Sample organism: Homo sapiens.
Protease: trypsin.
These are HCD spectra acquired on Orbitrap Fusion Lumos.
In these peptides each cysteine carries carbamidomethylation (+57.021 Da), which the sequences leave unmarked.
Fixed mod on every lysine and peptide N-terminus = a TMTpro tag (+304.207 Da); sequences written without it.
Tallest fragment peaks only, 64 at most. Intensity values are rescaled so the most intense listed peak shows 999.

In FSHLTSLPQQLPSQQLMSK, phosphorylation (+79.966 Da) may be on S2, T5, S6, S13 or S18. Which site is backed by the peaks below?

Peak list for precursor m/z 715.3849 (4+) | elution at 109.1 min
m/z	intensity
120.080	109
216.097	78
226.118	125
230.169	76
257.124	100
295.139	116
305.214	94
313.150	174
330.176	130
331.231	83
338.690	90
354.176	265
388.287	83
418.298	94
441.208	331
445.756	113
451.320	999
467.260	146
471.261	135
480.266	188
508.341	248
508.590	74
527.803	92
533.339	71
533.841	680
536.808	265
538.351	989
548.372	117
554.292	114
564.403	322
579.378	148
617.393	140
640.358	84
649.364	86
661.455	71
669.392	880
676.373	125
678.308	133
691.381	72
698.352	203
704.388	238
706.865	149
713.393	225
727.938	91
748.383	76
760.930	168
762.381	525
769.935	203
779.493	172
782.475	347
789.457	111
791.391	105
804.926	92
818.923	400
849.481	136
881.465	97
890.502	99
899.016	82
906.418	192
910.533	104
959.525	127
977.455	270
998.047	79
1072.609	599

The evidence from b5++ at 445.756 and b5+ at 890.502 fits S6 and not T5. ion(s): b5++ at 445.756, b3+ at 676.373 and b4+ at 789.457 | fits: S6 | does not fit: S2. Localization to S6 is in line with b9++ at 698.352, b10++ at 762.381 and b11++ at 818.923; localization to S13 is not. The modified residue is S6: FSHLTS[Phospho]LPQQLPSQQLMSK.

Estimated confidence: 98%
Annotated peaks: 451.320 y1+ | 538.351 y2+ | 669.392 y3+ | 782.475 y4+ | 910.533 y5+ | 676.373 b3+ | 338.690 b3++ | 789.457 b4+ | 890.502 b5+ | 445.756 b5++ | 698.352 b9++ | 762.381 b10++ | 818.923 b11++ | 959.525 b6-H3PO4+ | 480.266 b6-H3PO4++ | 1072.609 b7-H3PO4+ | 536.808 b7-H3PO4++ | 649.364 b9-H3PO4++ | 713.393 b10-H3PO4++ | 769.935 b11-H3PO4++ | 216.097 int(SQ) | 226.118 int(PQ) | 257.124 int(QQ) | 295.139 int(PSQ-H2O) | 313.150 int(PSQ) | 354.176 int(PQQ) | 441.208 int(PSQQ) | 467.260 int(LPQQ) | 554.292 int(PSQQL) | 120.080 immonium F | 305.214 intact tag